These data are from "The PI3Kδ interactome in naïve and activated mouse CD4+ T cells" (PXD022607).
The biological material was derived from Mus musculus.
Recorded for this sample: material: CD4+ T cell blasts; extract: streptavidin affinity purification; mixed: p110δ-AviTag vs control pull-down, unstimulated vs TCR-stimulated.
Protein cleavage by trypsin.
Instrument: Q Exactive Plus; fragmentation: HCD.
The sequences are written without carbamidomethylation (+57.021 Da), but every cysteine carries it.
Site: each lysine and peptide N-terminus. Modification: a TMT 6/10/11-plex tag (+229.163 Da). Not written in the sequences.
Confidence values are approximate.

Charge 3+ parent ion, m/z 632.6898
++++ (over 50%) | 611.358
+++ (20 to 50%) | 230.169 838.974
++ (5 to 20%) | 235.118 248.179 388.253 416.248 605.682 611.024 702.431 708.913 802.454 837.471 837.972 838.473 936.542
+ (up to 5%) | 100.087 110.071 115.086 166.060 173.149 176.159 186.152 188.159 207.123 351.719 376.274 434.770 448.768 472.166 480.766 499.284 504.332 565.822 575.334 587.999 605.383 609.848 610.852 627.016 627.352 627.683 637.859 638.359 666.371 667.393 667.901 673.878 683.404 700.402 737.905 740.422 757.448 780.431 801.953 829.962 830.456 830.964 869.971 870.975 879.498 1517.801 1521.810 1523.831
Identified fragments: imm H = 110.071 | intact tag = 230.169 | y4++ = 351.719 | y1 = 376.274 | a1 = 388.253 | b1 = 416.248 | b6++ = 480.766 | b2-CH4SO = 499.284 | y2 = 504.332 | y8++ = 575.334 | y3 = 605.383 | y9++ = 610.852 | prec-CH4SO+++ = 611.358 | prec-NH3+++ = 627.016 | prec-NH3+++ 13C = 627.352 | prec-NH3+++ 13C2 = 627.683 | y10++ = 667.393 | b4-CH4SO = 683.404 | y4 = 702.431 | b5-CH4SO = 740.422 | y6 = 936.542
Best hit: WM[Oxidation]LAGRPHPTQK (0.99)
Intensity explained: 56%
From protein: Acetyl-CoA carboxylase 1 (Acaca, Q5SWU9)
Residues: 1935-1946
Protein's organism: Mus musculus
Residues whose order the peaks leave open: G5-R6, P7-H8